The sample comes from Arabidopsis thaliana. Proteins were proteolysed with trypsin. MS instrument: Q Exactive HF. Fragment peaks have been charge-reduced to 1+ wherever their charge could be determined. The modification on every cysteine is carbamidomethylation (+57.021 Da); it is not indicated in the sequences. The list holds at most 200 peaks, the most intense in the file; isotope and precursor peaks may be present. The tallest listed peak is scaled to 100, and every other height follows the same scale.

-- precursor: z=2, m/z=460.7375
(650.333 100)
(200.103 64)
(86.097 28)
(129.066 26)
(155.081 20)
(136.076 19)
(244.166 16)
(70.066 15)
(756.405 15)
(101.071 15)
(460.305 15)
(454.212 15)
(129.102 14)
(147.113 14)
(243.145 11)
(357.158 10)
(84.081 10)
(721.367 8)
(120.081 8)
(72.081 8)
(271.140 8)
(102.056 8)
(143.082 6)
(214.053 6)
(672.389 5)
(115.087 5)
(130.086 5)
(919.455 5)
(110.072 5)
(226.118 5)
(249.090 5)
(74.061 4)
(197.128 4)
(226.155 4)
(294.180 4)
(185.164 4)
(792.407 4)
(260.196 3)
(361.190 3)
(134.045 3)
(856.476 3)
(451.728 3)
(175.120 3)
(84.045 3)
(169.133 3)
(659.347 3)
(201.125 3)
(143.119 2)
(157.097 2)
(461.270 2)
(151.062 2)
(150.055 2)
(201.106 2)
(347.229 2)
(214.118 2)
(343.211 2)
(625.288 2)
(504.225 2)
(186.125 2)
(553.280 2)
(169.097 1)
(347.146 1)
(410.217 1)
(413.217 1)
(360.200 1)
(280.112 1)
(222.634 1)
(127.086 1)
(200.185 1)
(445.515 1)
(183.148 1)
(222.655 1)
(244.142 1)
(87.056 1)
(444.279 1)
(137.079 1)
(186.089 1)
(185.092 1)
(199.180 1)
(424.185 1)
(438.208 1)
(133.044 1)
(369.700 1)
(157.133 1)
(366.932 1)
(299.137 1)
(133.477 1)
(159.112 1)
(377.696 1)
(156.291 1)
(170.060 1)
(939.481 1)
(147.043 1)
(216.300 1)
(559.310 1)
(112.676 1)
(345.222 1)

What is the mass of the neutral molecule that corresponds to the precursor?
M = (m/z − 1.00728) × 2 = 919.460 Da.

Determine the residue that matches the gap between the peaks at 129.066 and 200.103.
Gap of 71.037 observed, consistent with residue mass 71.037 for alanine (A).

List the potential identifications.
GAAAPVCFK [0.99]

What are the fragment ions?
147.113 is y1 +K; 294.180 is y2 +F; 454.212 is y3 +C; 553.280 is y4 +V; 650.333 is y5 +P; 721.367 is y6 +A; 361.190 is y6 2+; 792.407 is y7 +A; 129.066 is b2 +GA; 200.103 is b3 +A; 271.140 is b4 +A; 129.102 is y1-H2O; 130.086 is y1-NH3; 101.071 is a2; 243.145 is a4; 451.728 is parent-H2O 2+; 115.087 is internal AA-CO; 143.082 is internal AA; 169.097 is internal AP; 169.133 is internal PV-CO; 197.128 is internal PV; 214.118 is internal AAA; 357.158 is internal PVC; 504.225 is internal PVCF; 70.066 is imm P; 72.081 is imm V; 84.081 is imm K-NH3; 120.081 is imm F; 133.044 is imm C(cam); 201.106 is b3 13C